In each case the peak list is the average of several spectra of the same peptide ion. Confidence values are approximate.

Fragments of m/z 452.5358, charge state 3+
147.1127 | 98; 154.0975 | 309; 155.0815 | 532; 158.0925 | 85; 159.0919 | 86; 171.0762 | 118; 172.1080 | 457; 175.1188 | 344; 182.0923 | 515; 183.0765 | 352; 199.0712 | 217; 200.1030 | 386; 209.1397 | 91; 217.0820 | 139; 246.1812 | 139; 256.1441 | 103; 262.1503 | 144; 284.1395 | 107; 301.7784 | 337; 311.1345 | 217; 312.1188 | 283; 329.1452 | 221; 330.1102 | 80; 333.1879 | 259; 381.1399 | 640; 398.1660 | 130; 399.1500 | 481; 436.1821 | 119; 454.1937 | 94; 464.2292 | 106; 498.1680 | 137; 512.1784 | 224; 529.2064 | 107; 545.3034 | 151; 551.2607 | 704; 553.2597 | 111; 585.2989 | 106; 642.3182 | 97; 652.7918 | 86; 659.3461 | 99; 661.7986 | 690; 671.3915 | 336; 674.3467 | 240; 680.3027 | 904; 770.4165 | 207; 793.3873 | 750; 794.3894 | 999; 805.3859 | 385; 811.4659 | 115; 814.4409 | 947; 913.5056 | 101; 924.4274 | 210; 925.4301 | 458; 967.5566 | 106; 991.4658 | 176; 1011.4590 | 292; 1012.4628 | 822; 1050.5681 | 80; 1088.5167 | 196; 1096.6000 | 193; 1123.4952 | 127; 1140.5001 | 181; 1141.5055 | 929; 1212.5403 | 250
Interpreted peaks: y1-NH3 (158.0925); a2 (172.1080); y1 (175.1188); b2-H2O (182.0923); b2-NH3 (183.0765); b2 (200.1030); y2 (262.1503); b3-H2O (311.1345); b3-NH3 (312.1188); b3 (329.1452); y3 (333.1879); b4-H2O (398.1660); b4-NH3 (399.1500); y4 (464.2292); y5 (551.2607); y6 (680.3027); y7 (793.3873)
Top candidate: QAESM[+15.9949]LESMASR
Estimated confidence: very strong
Also possible: none
Modified residues: oxidation on M5
Elemental formula: C52H90N16O22S2
Theoretical neutral mass: 1354.5857 Da
Protein match: Protein YciE (yciE, P21363)
Position in protein: 20-31
Taxon: Escherichia coli
Order not shown by the fragments: Q1-A2, S4-M5

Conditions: Derived from Escherichia coli. Fragmentation = HCD.